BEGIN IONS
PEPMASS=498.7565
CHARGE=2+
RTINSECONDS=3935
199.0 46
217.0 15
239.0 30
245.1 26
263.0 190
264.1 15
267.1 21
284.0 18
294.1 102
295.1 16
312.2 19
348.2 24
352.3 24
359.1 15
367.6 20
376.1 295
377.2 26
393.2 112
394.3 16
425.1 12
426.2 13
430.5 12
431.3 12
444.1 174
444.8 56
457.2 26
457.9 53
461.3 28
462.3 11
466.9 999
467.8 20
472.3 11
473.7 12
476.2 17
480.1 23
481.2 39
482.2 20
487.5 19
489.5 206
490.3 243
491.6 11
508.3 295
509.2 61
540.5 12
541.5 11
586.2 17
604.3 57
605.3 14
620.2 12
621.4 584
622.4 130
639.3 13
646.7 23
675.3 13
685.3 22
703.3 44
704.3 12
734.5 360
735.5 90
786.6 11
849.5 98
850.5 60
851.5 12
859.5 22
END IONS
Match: M[+15.9949]DLIDVFK, 0.99
Modified residues: oxidation on M1
Formula: C45H73N9O14S
Mass error: -1.3 ppm
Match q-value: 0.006
Source protein: Asparagine--tRNA ligase (asnS, A0A1M6A1A2)
Observed mass: 995.498 Da
Residues whose order the peaks leave open: F7-K8
Matched peaks: b2-H2O (245.1), b2 (263.0), y2 (294.1), a3 (348.2), b3 (376.1), b3 isotope (377.2), y3 (393.2), y3 isotope (394.3), a4 (461.3), y4 (508.3), y4 isotope (509.2), y5 (621.4), y5 isotope (622.4), b6-H2O (685.3), b6 (703.3), b6 isotope (704.3), y6 (734.5), y6 isotope (735.5), y7 (849.5)

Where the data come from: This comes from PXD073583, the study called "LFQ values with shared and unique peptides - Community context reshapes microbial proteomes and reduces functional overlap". Sample conditions: medium: YCFA medium. The proteins were cleaved with trypsin. The peptide ions were fragmented by CID. MS2 resolution: low (0.5 m/z tolerance).